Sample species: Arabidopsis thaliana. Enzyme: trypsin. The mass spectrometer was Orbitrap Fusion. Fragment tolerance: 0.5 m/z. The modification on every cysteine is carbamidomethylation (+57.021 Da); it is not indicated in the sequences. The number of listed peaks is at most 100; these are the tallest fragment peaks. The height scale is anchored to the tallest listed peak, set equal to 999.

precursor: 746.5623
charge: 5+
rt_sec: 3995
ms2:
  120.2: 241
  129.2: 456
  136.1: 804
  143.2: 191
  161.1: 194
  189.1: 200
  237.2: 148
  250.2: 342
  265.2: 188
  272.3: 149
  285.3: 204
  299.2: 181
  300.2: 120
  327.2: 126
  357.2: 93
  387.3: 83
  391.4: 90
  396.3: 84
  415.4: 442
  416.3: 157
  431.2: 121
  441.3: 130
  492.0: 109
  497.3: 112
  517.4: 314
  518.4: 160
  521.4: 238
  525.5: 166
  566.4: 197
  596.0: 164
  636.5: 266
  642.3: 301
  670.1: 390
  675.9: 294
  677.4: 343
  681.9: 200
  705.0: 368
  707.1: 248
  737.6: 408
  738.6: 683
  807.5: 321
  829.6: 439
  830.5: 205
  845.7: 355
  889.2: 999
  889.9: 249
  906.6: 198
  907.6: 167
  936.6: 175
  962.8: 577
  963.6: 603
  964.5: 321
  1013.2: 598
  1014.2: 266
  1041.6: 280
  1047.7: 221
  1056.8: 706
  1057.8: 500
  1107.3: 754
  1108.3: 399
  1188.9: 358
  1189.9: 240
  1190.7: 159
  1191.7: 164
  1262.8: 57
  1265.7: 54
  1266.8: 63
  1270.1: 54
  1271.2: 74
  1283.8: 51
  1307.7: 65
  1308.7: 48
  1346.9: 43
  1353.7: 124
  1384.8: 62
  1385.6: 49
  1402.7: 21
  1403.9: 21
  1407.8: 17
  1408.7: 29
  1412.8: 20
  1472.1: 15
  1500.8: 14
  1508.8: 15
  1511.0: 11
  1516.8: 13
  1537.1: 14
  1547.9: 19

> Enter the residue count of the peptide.
Length: 32 residues.

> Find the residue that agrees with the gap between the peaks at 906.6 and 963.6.
The difference is 57.0, which corresponds to glycine (G), residue mass 57.0.

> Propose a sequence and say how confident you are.
LKDSTDFVGLNYYTSTFSNYNEKPDPSKPSWK (very high, 99%)

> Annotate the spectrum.
120.2 [immonium F], 129.2 [y1-H2O], 136.1 [immonium Y], 357.2 [b3], 415.4 [y7++], 517.4 [y4], 521.4 [y9++], 596.0 [b11++], 642.3 [y16+++ or b6-H2O], 675.9 [y17+++], 677.4 [b12++], 705.0 [y18+++], 707.1 [y12++], 738.6 [y19+++], 807.5 [b7], 829.6 [y7], 830.5 [y7 13C], 845.7 [y14++], 889.2 [y15++], 906.6 [b8], 962.8 [y16++], 963.6 [b9], 964.5 [b9 13C], 1013.2 [y17++], 1041.6 [y9], 1047.7 [y18-H2O++], 1056.8 [y18++], 1107.3 [y19++], 1188.9 [y20++], 1270.1 [y21++], 1353.7 [b12], 1412.8 [y12], 1516.8 [b13]